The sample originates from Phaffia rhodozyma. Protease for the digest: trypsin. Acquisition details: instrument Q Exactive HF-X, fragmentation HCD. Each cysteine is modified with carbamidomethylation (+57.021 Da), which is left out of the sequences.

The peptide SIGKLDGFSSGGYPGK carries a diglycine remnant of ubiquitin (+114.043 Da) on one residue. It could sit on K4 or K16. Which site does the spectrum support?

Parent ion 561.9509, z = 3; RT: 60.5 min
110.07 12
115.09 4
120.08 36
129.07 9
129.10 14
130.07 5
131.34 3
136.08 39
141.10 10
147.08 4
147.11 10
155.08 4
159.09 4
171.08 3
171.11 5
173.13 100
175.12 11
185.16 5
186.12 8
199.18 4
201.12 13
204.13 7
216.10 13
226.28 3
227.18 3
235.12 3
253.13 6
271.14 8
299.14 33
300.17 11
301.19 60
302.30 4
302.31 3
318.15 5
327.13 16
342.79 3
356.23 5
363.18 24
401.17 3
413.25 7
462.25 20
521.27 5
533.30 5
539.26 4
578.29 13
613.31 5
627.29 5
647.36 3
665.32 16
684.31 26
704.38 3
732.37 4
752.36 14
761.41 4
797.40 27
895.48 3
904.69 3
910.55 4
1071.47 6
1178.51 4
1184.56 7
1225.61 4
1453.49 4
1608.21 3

The site is K4: SIGK[GG]LDGFSSGGYPGK. Compatible with y3 at 301.19, y7 at 665.32 and y8 at 752.36: K4. Not compatible: K16.

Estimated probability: 99%
Peaks accounted for:
  120.08 imm. F
  129.10 y1-H2O
  136.08 imm. Y
  147.11 y1
  155.08 int PG
  171.11 int IG
  173.13 a2
  186.12 y2-H2O
  201.12 b2
  204.13 y2
  300.17 int GK[GG]
  301.19 y3
  318.15 int GYP
  356.23 int K[GG]L
  413.25 int IGK[GG]
  521.27 y5
  578.29 y6
  665.32 y7
  752.36 y8
  1071.47 y11
  1184.56 y12